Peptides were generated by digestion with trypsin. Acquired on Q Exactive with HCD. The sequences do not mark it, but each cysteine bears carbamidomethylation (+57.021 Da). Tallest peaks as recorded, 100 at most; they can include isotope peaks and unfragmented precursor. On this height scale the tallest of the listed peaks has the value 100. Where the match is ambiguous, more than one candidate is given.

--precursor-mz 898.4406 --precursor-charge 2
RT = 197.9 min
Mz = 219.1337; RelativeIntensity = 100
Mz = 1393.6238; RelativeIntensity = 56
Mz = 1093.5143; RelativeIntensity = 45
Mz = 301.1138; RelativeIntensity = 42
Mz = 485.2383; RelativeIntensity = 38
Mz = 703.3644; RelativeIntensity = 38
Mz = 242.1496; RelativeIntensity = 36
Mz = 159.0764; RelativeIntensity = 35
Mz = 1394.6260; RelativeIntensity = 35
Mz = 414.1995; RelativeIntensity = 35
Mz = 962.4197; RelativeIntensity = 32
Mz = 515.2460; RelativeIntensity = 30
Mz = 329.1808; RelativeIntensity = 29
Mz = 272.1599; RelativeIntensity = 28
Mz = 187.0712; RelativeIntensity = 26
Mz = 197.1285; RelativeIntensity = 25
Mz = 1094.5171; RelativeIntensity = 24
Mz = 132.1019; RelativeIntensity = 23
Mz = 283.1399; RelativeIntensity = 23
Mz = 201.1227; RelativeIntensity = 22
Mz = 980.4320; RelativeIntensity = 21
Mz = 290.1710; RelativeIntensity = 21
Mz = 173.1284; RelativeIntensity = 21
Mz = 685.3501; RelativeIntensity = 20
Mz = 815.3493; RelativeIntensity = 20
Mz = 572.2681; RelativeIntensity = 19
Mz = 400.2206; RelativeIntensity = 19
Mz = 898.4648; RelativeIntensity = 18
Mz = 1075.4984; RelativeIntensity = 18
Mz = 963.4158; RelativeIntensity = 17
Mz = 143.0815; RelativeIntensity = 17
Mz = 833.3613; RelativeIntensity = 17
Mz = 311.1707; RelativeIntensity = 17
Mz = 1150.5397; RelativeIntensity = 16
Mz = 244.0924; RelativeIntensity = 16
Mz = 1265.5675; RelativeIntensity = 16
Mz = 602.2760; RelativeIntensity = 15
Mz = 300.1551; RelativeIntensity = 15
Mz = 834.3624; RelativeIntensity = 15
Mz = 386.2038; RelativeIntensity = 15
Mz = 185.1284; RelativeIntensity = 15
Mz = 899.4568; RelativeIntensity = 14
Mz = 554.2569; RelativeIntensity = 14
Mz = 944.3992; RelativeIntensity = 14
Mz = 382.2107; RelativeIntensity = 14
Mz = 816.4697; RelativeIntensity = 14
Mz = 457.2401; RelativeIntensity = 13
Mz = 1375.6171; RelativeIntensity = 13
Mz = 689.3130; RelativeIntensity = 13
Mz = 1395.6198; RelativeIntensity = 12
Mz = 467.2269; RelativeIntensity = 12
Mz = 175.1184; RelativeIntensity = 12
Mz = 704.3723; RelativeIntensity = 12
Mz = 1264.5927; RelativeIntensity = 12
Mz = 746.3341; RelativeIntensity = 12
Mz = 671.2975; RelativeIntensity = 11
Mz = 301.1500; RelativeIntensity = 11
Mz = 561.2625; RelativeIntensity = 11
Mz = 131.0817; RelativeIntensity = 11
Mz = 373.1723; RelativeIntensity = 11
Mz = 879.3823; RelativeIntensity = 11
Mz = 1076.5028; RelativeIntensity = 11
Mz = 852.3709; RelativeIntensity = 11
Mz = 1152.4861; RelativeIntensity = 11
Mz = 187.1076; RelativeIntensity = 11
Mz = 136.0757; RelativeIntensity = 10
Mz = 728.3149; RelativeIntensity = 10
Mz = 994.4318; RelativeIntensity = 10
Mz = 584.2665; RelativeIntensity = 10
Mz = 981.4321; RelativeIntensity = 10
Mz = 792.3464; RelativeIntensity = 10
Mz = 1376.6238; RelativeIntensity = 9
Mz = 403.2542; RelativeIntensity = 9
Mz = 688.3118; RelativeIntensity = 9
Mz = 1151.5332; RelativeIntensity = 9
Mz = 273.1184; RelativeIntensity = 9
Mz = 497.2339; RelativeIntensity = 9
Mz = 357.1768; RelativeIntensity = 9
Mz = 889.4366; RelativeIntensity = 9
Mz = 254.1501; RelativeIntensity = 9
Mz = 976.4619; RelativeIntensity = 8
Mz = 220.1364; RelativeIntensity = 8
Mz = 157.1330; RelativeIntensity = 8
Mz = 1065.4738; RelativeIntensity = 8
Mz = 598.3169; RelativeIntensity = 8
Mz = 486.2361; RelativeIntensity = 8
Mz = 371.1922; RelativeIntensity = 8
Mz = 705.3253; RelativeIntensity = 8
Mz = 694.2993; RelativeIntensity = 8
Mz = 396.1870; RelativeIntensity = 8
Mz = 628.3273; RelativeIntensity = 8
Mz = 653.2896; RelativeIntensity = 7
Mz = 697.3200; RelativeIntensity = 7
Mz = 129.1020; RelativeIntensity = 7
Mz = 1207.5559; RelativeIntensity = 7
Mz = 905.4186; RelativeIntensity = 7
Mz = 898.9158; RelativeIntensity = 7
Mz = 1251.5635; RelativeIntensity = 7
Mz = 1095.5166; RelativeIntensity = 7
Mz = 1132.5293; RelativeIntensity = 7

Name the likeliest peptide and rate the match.
AAVSADSSGSFIGGGELASL, 0.99

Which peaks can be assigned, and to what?
| m/z | ion |
|---|---|
| 219.1337 | y2 |
| 1393.6238 | b16 |
| 1093.5143 | b12 |
| 301.1138 | internal GGGE |
| 703.3644 | y8 |
| 242.1496 | b3 |
| 159.0764 | internal SA |
| 1394.6260 | b16 iso1 |
| 962.4197 | b11-H2O |
| 515.2460 | b6 |
| 329.1808 | b4 |
| 272.1599 | y3-H2O |
| 187.0712 | internal AD |
| 1094.5171 | b12 iso1 |
| 132.1019 | y1 |
| 201.1227 | y2-H2O |
| 980.4320 | b11 |
| 290.1710 | y3 |
| 685.3501 | y8-H2O |
| 815.3493 | b10-H2O |
| 400.2206 | b5 |
| 1075.4984 | b12-H2O |
| 963.4158 | b11-H2O iso1 |
| 143.0815 | b2 |
| 833.3613 | b10 |
| 311.1707 | b4-H2O |
| 1150.5397 | b13 |
| 244.0924 | internal GGE |
| 602.2760 | b7 |
| 300.1551 | internal GEL |
| 834.3624 | b10 iso1 |
| 185.1284 | internal LA |
| 382.2107 | b5-H2O |
| 1375.6171 | b16-H2O |
| 689.3130 | b8 |
| 1395.6198 | b16 iso2 |
| 704.3723 | y8 iso1 |
| 1264.5927 | b15 |
| 746.3341 | b9 |
| 671.2975 | b8-H2O |
| 131.0817 | internal SA-CO |
| 373.1723 | internal VSAD |
| 1076.5028 | b12-H2O iso1 |
| 187.1076 | internal VS |
| 728.3149 | b9-H2O |
| 584.2665 | b7-H2O |
| 981.4321 | b11 iso1 |
| 1376.6238 | b16-H2O iso1 |
| 403.2542 | y4 |
| 1151.5332 | b13 iso1 |
| 497.2339 | b6-H2O |
| 357.1768 | internal GGEL |
| 889.4366 | p-H2O++ |
| 220.1364 | y2 iso1 |
| 157.1330 | internal LA-CO |
| 371.1922 | internal GELA |
| 628.3273 | y7-H2O |
| 1207.5559 | b14 |
| 1095.5166 | b12 iso2 |
| 1132.5293 | b13-H2O |

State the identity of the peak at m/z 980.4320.
m/z 980.4320 is labelled b11, which refers to the first 11 residues (AAVSADSSGSF), charge 1+.

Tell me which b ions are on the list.
b2, b3, b4, b5, b6, b7, b8, b9, b10, b11, b12, b13, b14, b15 and b16.

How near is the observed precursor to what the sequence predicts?
That is an error of +1.7 ppm, since the calculated m/z is 898.4391.